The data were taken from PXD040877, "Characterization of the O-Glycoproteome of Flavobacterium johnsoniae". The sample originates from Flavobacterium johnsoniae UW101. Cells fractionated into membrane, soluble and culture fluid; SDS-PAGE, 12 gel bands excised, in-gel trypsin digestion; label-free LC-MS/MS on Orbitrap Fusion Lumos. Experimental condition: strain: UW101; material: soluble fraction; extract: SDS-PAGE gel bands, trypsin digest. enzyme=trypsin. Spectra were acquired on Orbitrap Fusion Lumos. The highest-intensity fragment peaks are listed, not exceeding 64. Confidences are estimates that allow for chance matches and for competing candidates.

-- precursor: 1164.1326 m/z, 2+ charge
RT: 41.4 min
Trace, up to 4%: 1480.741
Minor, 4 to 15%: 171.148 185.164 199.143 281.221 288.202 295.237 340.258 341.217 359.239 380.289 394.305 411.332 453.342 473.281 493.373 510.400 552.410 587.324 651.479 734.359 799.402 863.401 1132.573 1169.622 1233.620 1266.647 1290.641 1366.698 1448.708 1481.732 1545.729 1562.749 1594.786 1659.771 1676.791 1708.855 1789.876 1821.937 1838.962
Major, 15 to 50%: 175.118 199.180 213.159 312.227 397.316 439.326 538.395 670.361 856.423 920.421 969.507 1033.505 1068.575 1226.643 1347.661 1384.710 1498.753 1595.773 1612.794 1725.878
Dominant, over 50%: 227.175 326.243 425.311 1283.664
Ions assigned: y1 +R = 175.118; y2 +I = 288.202; y3 +A = 359.239; y4 +N = 473.281; y5 +N = 587.324; y6 +M[+15.9949] = 734.359; y7 +E = 863.401; y8 +G = 920.421; y9 +L = 1033.505; y10 +V = 1132.573; y11 +T = 1233.620; y12 +G = 1290.641; y13 +G = 1347.661; y14 +T = 1448.708; y15 +N = 1562.749; y16 +N = 1676.791; y17 +L = 1789.876; b2 +IL = 227.175; b3 +V = 326.243; b4 +V = 425.311; b5 +L = 538.395; b6 +L = 651.479; y6-CH4SO = 670.361; y7-CH4SO = 799.402; y8-CH4SO = 856.423; y9-CH4SO = 969.507; y10-CH4SO = 1068.575; y11-CH4SO = 1169.622; y12-CH4SO = 1226.643; y13-CH4SO = 1283.664; y14-CH4SO = 1384.710; y15-CH4SO = 1498.753; y15-NH3 = 1545.729; y16-CH4SO = 1612.794; y16-NH3 = 1659.771; y17-CH4SO = 1725.878; y18-CH4SO = 1838.962; a2 = 199.180; a4 = 397.316; a5 = 510.400; int(VV-CO) = 171.148; int(LV-CO) = 185.164; int(VV) = 199.143; int(LV) = 213.159; int(LVV) = 312.227; int(LLN) = 341.217
Potential peptides: {"ILVVLLNNTGGTVLGEM[+15.9949]NNAIR": "very high, 99%"}
Modified residues: oxidation on M17
Elemental formula: C100H175N29O32S
Precursor error: -7.4 ppm
Intensity explained: 85%
Bonds covered: 20 of 21
Protein match: Beta-lactamase peptidase family S12 (Fjoh_0500, A5FMN5)
Protein positions: 335-356
Organism: Flavobacterium johnsoniae
Measured neutral mass: 2326.251 Da
Residues the ladder does not order: none